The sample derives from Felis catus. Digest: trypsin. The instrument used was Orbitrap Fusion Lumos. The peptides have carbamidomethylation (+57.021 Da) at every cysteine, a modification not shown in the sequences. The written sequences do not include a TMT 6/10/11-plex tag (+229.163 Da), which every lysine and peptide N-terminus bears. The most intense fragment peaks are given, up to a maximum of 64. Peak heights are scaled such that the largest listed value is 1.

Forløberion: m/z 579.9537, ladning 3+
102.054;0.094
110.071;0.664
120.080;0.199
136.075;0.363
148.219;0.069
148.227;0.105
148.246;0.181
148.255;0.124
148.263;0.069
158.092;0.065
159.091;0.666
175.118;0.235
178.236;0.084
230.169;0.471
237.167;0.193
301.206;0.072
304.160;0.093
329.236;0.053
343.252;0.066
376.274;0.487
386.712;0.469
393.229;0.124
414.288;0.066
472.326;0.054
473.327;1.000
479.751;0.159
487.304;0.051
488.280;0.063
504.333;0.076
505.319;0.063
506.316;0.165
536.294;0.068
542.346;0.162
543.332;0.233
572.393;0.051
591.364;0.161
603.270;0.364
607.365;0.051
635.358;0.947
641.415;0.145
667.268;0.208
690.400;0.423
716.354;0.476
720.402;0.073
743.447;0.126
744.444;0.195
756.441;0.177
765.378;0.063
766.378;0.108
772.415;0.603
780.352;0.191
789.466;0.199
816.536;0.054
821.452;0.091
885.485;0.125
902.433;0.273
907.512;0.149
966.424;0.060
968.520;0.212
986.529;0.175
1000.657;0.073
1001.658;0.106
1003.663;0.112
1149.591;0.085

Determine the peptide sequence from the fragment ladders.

From precursor m/z 579.9537 and charge 3+, the neutral mass comes to 1736.839 Da.

y series read C-terminus first; origin at water plus a proton (19.018):
y1 175.118: +156.100 = R
y2 304.160: +129.042 = E
y? 667.268: +363.108 = a gap, left open
y? 780.352: +113.084 = L/I
y? 966.424: +186.072 = W
From: last y ion; to: whole peptide (MH+); difference: 771.42 = a gap, left open

From the N-terminus, the b series, with one proton (1.007) as its origin:
b1 393.229: +392.222 = Y with the terminal +229.16
b2 506.316: +113.087 = L/I
b3 635.358: +129.042 = E
b4 772.415: +137.057 = H

Result: YLEHWL[gap 363.108]ER, incomplete where a mass is shown. Each L may be isoleucine.

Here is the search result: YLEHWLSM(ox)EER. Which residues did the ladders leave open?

363.108 = SM(ox)E (calculated 363.110)
Total: 1736.839 Da calculated, 1736.839 Da from the precursor.

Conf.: 99%
Interpreted peaks: 175.118 is y1 | 304.160 is y2 | 667.268 is y5 | 780.352 is y6 | 966.424 is y7 | 393.229 is b1 | 506.316 is b2 | 635.358 is b3 | 772.415 is b4 | 386.712 is b4^2 | 479.751 is b5^2 | 536.294 is b6^2 | 158.092 is y1-NH3 | 603.270 is y5-CH4SO | 716.354 is y6-CH4SO | 902.433 is y7-CH4SO | 607.365 is a3 | 102.054 is Imm-E | 110.071 is Imm-H | 136.075 is Imm-Y | 159.091 is Imm-W | 230.169 is cleaved tag